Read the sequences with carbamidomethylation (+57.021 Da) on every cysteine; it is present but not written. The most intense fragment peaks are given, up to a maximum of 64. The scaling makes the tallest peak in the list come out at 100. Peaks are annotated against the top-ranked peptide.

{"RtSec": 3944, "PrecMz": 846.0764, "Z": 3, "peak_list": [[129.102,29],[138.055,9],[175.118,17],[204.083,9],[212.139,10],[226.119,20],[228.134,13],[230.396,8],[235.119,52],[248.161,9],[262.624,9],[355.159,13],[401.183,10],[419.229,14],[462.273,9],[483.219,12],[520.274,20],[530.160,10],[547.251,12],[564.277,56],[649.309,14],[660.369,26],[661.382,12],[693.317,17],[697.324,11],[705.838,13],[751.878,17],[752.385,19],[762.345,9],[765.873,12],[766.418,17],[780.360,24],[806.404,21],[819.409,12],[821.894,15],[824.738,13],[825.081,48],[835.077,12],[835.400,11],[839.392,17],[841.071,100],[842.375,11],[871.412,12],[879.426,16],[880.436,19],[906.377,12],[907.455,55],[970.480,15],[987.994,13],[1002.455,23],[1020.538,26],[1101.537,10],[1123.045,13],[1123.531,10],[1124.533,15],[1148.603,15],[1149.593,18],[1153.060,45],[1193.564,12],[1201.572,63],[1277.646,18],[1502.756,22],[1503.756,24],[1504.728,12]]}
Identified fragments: 175.118 [y(1)] | 564.277 [y(4)] | 693.317 [y(5)] | 806.404 [y(6)] | 907.455 [y(7)] | 1020.538 [y(8)] | 1148.603 [y(9)] | 1277.646 [y(10)] | 1502.756 [y(12)] | 751.878 [y(12) 2+] | 906.377 [b(7)] | 547.251 [y(4)-NH3] | 212.139 [b(2)-CH4SO] | 970.480 [b(8)-CH4SO] | 355.159 [PQE internal] | 483.219 [PQEQ internal] | 752.385 [y(12) 2+ isotope] | 1503.756 [y(12) isotope]
Hits:
- KM(ox)QQENMKPQEQLTLEPYER | 0.55
- KMQQENM(ox)KPQEQLTLEPYER | 0.45
The site of the modification is ambiguous.
Measured neutral mass: 2535.207 Da

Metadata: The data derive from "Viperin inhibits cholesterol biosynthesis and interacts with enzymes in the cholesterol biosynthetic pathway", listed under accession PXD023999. Origin (species): Homo sapiens. The study asks how the antiviral protein viperin affects cholesterol biosynthesis and which proteins it binds. FLAG-tagged viperin or empty vector was expressed in HEK293T cells, and anti-FLAG immunoprecipitates were analysed by label-free proteomics in triplicate to define the viperin interactome. The sample: strain: HEK293T; material: cells; genotype: 3x-FLAG-viperin overexpression; treatment: anti-FLAG pull-down; extract: anti-FLAG immunoprecipitation. The digestion used trypsin. Acquired on Orbitrap Fusion with HCD.